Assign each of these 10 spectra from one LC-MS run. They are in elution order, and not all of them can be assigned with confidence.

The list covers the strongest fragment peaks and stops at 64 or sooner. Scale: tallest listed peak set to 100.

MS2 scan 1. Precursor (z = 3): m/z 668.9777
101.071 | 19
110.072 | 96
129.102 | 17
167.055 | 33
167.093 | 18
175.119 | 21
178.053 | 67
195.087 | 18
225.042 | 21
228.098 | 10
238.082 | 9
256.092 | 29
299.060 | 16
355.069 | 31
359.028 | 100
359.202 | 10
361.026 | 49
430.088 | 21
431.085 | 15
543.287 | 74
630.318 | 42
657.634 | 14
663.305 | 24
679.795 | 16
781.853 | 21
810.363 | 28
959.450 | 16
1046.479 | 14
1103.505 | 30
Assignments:
m/z 175.12: y1
m/z 359.20: y3
m/z 543.29: y5
m/z 630.32: y6
m/z 781.85: y16^2
m/z 810.36: y17^2
m/z 959.45: b9
m/z 1046.48: b10
m/z 1103.51: b11
m/z 256.09: b2-17
m/z 679.80: b14-17^2
m/z 663.31: prec-17^3
m/z 167.09: int(GH-28)
m/z 195.09: int(GH)
m/z 101.07: imm. Q
m/z 110.07: imm. H
First choice: (cam)-QSLGHGQHGSGSGQSPSPSR (confidence 0.30)

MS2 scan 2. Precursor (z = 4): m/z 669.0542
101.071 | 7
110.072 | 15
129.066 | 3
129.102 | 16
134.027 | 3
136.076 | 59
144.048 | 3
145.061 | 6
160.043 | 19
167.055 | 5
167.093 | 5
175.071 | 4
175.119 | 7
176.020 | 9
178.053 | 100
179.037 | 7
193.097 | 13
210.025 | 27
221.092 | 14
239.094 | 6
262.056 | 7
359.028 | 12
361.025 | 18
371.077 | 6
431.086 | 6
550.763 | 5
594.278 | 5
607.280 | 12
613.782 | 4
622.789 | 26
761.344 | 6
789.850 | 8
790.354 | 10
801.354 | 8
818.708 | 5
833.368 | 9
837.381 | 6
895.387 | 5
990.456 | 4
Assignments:
m/z 175.12: y1
m/z 607.28: y7
m/z 801.35: y8
m/z 550.76: y12^2
m/z 594.28: y13^2
m/z 622.79: y14^2
m/z 761.34: y17^2
m/z 789.85: y18^2
m/z 833.37: y19^2
m/z 990.46: y23^2
m/z 837.38: y30^3
m/z 221.09: b2
m/z 895.39: b11
m/z 613.78: y14-18^2
m/z 790.35: b10-18
m/z 193.10: a2
m/z 145.06: int(GS)
m/z 175.07: int(SS)
m/z 110.07: imm. H
m/z 136.08: imm. Y
First choice: YGSGGGSKGGSISGGGYGSGGGKH(cam)SSGGGSR (confidence 0.40)

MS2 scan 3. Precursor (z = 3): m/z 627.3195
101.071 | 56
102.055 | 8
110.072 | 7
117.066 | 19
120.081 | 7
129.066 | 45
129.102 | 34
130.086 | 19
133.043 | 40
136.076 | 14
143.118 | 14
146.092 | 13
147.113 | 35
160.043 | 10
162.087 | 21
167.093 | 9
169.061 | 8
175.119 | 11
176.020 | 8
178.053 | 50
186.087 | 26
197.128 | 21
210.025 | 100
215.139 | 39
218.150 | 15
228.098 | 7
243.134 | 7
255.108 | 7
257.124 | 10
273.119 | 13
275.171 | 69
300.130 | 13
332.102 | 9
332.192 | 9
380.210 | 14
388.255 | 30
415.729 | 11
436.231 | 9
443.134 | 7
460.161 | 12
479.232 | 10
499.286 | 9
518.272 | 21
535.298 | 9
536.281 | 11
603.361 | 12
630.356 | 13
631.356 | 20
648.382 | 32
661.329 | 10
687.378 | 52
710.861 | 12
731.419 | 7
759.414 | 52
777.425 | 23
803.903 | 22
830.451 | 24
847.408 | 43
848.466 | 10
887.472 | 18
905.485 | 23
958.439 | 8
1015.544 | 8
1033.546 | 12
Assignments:
m/z 147.11: y1
m/z 218.15: y2
m/z 275.17: y3
m/z 388.26: y4
m/z 630.36: y6
m/z 687.38: y7
m/z 847.41: y8
m/z 243.13: b2
m/z 536.28: b4
m/z 777.43: b6
m/z 848.47: b7
m/z 905.49: b8
m/z 1033.55: b9
m/z 129.10: y1-18
m/z 130.09: y1-17
m/z 499.29: y5-17
m/z 958.44: y9-17
m/z 518.27: b4-18
m/z 631.36: b5-18
m/z 759.41: b6-18
m/z 380.21: b6-18^2
m/z 830.45: b7-18
m/z 415.73: b7-18^2
m/z 887.47: b8-18
m/z 102.06: a1
m/z 215.14: a2
m/z 129.07: int(AG)
m/z 186.09: int(GQ)
m/z 257.12: int(QAG)
m/z 300.13: int(GNQ)
m/z 332.10: int(C(cam)GN)
m/z 436.23: int(H(cam)LQ)
m/z 460.16: int(QC(cam)GN)
m/z 535.30: int(VH(cam)LQ)
m/z 101.07: imm. Q
m/z 110.07: imm. H
m/z 133.04: imm. C(cam)
First choice: EIVH(cam)LQAGQC(cam)GNQIGAK (confidence 0.35); or EIVH(cam)IQAGQC(cam)GNQIGAK (confidence 0.35)

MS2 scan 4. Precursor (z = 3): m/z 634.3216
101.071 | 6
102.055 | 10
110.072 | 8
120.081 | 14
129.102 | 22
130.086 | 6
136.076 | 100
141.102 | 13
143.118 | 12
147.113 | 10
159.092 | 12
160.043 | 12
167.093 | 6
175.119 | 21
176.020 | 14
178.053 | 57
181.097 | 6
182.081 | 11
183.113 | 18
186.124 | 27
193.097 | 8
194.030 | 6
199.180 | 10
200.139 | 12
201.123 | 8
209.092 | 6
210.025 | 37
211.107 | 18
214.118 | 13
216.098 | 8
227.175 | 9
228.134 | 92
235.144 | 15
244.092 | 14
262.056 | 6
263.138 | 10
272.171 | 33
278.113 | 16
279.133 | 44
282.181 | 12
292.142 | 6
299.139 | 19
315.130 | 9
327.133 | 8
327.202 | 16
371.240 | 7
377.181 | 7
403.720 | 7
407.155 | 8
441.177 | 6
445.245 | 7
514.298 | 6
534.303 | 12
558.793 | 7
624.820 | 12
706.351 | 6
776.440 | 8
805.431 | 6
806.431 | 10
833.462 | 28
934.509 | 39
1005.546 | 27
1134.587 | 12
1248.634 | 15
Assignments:
m/z 175.12: y1
m/z 272.17: y2
m/z 371.24: y3
m/z 186.12: y3^2
m/z 534.30: y4
m/z 776.44: y6
m/z 833.46: y7
m/z 934.51: y8
m/z 1005.55: y9
m/z 1134.59: y10
m/z 1248.63: y11
m/z 624.82: y11^2
m/z 706.35: y12^2
m/z 228.13: b2
m/z 327.20: b3
m/z 558.79: y10-18^2
m/z 211.11: b2-17
m/z 200.14: a2
m/z 214.12: int(NV)
m/z 216.10: int(TGG)
m/z 235.14: int(VY-28)
m/z 244.09: int(NE)
m/z 263.14: int(VY)
m/z 278.11: int(YN)
m/z 299.14: int(YY-28)
m/z 315.13: int(NEA)
m/z 327.13: int(YY)
m/z 377.18: int(NVY)
m/z 407.16: int(YNE)
m/z 441.18: int(YYN)
m/z 102.06: imm. E
m/z 136.08: imm. Y
First choice: INVYYNEATGGK(cam)YVPR (confidence 0.75)

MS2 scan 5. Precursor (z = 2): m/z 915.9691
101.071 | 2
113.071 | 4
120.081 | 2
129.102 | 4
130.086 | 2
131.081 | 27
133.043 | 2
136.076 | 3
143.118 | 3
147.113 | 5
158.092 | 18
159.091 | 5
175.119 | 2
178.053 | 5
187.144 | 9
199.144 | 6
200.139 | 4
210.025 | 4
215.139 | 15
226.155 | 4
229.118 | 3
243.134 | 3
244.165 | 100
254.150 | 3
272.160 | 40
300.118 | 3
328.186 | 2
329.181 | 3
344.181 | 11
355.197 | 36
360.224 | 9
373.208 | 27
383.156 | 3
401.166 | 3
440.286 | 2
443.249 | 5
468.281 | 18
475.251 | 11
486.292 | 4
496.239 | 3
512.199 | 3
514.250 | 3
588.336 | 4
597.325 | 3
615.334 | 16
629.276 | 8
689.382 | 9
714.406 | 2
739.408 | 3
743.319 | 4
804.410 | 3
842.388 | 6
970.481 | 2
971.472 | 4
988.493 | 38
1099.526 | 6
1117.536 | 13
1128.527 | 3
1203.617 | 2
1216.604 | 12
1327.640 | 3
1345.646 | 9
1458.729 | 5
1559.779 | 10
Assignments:
m/z 147.11: y1
m/z 360.22: y3
m/z 475.25: y4
m/z 588.34: y5
m/z 689.38: y6
m/z 804.41: y7
m/z 988.49: y9
m/z 1117.54: y10
m/z 1216.60: y11
m/z 1345.65: y12
m/z 1458.73: y13
m/z 1559.78: y14
m/z 272.16: b2
m/z 373.21: b3
m/z 486.29: b4
m/z 615.33: b5
m/z 714.41: b6
m/z 129.10: y1-18
m/z 130.09: y1-17
m/z 970.48: y9-18
m/z 971.47: y9-17
m/z 1099.53: y10-18
m/z 1327.64: y12-18
m/z 254.15: b2-18
m/z 355.20: b3-18
m/z 468.28: b4-18
m/z 597.33: b5-18
m/z 131.08: a1
m/z 244.17: a2
m/z 187.14: int(IT-28)
m/z 215.14: int(IT)
m/z 229.12: int(EV)
m/z 243.13: int(LE)
m/z 300.12: int(PSD)
m/z 344.18: int(TLE)
m/z 401.17: int(PSDT)
m/z 443.25: int(TLEV)
m/z 514.25: int(PSDTI)
m/z 629.28: int(PSDTID)
First choice: (cam)-TITLEVEPSDTIDNVK (confidence 0.70)

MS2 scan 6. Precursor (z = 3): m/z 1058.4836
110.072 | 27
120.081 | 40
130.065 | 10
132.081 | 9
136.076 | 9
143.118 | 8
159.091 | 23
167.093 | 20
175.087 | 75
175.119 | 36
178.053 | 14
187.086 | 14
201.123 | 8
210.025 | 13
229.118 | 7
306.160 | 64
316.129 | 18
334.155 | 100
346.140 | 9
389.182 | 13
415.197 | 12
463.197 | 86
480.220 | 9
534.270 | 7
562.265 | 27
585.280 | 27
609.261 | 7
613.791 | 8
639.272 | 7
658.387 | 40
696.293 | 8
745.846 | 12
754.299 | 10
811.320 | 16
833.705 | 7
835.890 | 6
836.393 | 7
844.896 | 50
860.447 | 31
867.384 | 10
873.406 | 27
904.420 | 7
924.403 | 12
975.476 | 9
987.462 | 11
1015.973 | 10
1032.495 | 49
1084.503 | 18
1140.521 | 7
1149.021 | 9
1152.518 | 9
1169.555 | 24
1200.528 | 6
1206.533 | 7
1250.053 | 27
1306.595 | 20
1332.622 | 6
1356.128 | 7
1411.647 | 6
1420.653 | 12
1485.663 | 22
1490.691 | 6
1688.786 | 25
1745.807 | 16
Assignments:
m/z 175.12: y1
m/z 658.39: y5
m/z 860.45: y7
m/z 975.48: y8
m/z 1032.50: y9
m/z 1169.56: y10
m/z 585.28: y10^2
m/z 1332.62: y11
m/z 1490.69: y13
m/z 745.85: y13^2
m/z 1688.79: y15
m/z 844.90: y15^2
m/z 987.46: y18^2
m/z 1084.50: y19^2
m/z 1149.02: y20^2
m/z 1206.53: y21^2
m/z 1250.05: y22^2
m/z 1306.60: y23^2
m/z 1356.13: y24^2
m/z 904.42: y24^3
m/z 1420.65: y25^2
m/z 334.16: b2
m/z 463.20: b3
m/z 562.27: b4
m/z 1200.53: b9
m/z 1485.66: b12
m/z 1152.52: y10-17
m/z 835.89: y15-18^2
m/z 1411.65: y25-18^2
m/z 306.16: a2
m/z 534.27: a4
m/z 201.12: int(IS)
m/z 229.12: int(EV)
m/z 316.13: int(WE)
m/z 415.20: int(WEV)
m/z 480.22: int(H(cam)GID)
m/z 110.07: imm. H
m/z 120.08: imm. F
m/z 136.08: imm. Y
m/z 159.09: imm. W
m/z 836.39: y15-18^2 13C
First choice: FWEVISDEH(cam)GIDPTGTYHGDSDLQLER (confidence 0.45); or FWEVISDEHGID(cam)PTGTYHGDSDLQLER (confidence 0.25)

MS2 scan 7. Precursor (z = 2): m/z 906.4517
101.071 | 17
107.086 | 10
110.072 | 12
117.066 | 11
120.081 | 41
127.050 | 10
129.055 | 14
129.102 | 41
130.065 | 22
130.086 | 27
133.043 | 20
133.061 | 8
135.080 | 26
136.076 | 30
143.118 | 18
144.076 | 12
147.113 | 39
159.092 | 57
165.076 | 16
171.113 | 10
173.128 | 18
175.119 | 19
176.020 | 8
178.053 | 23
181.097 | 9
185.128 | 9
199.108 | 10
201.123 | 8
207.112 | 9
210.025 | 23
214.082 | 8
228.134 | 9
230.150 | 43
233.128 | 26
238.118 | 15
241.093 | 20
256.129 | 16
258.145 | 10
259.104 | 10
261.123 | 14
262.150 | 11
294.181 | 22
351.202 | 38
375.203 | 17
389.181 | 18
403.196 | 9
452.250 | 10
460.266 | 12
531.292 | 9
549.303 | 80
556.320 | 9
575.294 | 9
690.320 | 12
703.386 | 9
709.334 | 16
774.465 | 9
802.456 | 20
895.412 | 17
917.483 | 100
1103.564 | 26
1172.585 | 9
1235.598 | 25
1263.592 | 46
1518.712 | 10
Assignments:
m/z 147.11: y1
m/z 294.18: y2
m/z 351.20: y3
m/z 452.25: y4
m/z 549.30: y5
m/z 709.33: y6
m/z 895.41: y7
m/z 556.32: b4
m/z 703.39: b5
m/z 802.46: b6
m/z 917.48: b7
m/z 1103.56: b8
m/z 1263.59: b9
m/z 1518.71: b12
m/z 129.10: y1-18
m/z 130.09: y1-17
m/z 531.29: y5-18
m/z 774.47: a6
m/z 1235.60: a9
m/z 171.11: int(PT-28)
m/z 181.10: int(PT-18)
m/z 199.11: int(PT)
m/z 238.12: int(PTG-18)
m/z 256.13: int(PTG)
m/z 375.20: int(QFV)
m/z 403.20: int(PTGF)
m/z 101.07: imm. Q
m/z 120.08: imm. F
m/z 133.04: imm. C(cam)
m/z 159.09: imm. W
First choice: (cam)-RTIQFVDWC(cam)PTGFK (confidence 0.45)

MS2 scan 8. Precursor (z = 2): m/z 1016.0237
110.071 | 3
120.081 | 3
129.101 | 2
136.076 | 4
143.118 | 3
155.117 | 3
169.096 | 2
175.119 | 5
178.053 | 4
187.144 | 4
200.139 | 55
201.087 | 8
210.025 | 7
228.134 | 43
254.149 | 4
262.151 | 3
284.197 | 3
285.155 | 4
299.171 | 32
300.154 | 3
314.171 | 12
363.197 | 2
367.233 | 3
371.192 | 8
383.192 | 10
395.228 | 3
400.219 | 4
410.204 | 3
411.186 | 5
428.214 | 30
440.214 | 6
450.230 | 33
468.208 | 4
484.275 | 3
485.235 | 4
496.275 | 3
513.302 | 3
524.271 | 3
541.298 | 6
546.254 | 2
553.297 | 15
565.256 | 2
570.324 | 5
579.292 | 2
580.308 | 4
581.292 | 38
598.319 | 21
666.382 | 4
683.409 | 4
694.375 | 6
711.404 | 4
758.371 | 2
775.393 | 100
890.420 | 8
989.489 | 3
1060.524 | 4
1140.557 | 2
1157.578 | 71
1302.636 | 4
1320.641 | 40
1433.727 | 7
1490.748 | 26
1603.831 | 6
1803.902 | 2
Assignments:
m/z 175.12: y1
m/z 262.15: y2
m/z 363.20: y3
m/z 450.23: y4
m/z 565.26: y5
m/z 775.39: y7
m/z 890.42: y8
m/z 989.49: y9
m/z 1060.52: y10
m/z 1157.58: y11
m/z 579.29: y11^2
m/z 1320.64: y12
m/z 1433.73: y13
m/z 1490.75: y14
m/z 1603.83: y15
m/z 1803.90: y17
m/z 228.13: b2
m/z 299.17: b3
m/z 428.21: b4
m/z 541.30: b5
m/z 598.32: b6
m/z 711.40: b7
m/z 758.37: y7-17
m/z 1140.56: y11-17
m/z 1302.64: y12-18
m/z 410.20: b4-18
m/z 580.31: b6-18
m/z 200.14: a2
m/z 400.22: a4
m/z 513.30: a5
m/z 570.32: a6
m/z 683.41: a7
m/z 169.10: int(PA)
m/z 201.09: int(AE)
m/z 284.20: int(LGI)
m/z 300.15: int(ELG)
m/z 314.17: int(IAE)
m/z 371.19: int(AELG)
m/z 383.19: int(PAVD)
m/z 136.08: imm. Y
First choice: (cam)-GIAELGIYPAVDPLDSTSR (confidence 0.35)

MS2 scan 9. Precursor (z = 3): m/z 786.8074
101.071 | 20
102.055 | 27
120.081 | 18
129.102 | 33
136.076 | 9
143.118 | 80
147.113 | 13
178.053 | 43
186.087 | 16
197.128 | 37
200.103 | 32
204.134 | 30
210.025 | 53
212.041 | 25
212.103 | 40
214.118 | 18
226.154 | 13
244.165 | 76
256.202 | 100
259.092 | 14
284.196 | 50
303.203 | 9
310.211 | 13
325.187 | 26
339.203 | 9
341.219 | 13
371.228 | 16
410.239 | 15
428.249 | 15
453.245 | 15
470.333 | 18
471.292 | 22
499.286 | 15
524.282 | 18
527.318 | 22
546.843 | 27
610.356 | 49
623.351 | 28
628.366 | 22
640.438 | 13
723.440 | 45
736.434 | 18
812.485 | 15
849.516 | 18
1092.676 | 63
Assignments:
m/z 147.11: y1
m/z 244.17: y2
m/z 470.33: y4
m/z 640.44: y6
m/z 1092.68: y10
m/z 546.84: y10^2
m/z 284.20: b2
m/z 371.23: b3
m/z 428.25: b4
m/z 527.32: b5
m/z 628.37: b6
m/z 812.49: b8
m/z 129.10: y1-18
m/z 226.15: y2-18
m/z 410.24: b4-18
m/z 610.36: b6-18
m/z 723.44: b7-18
m/z 143.12: a1
m/z 256.20: a2
m/z 186.09: int(QG)
m/z 200.10: int(AQ)
m/z 212.10: int(PN)
m/z 214.12: int(GGV)
m/z 310.21: int(VLP)
m/z 325.19: int(LPN)
m/z 453.25: int(PNIQ)
m/z 524.28: int(PNIQA)
m/z 623.35: int(PNIQAV)
m/z 101.07: imm. Q
First choice: (cam)-LLSGVTIAQGGVLPNIQAVLLPK (confidence 0.75)

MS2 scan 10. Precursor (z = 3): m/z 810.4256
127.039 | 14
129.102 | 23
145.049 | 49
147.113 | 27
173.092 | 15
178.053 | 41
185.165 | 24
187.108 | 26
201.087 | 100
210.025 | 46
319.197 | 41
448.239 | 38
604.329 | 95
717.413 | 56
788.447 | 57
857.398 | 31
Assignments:
m/z 147.11: y1
m/z 319.20: y3
m/z 448.24: y4
m/z 604.33: y6
m/z 717.41: y7
m/z 788.45: y8
m/z 201.09: b2
m/z 857.40: b9
m/z 129.10: y1-18
m/z 173.09: a2
m/z 187.11: int(VS)
First choice: AEVSDVANAVLDGADVLALGVETAK via the M+2 peak (confidence 0.90)
Order not shown by the fragments: A1-E2, V3-A9, V10-L17, G20-V21, T23-A24

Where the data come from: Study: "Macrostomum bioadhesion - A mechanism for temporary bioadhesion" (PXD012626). Source organism: Macrostomum lignano. The sample was digested using trypsin. Recorded with HCD fragmentation (instrument: Q Exactive).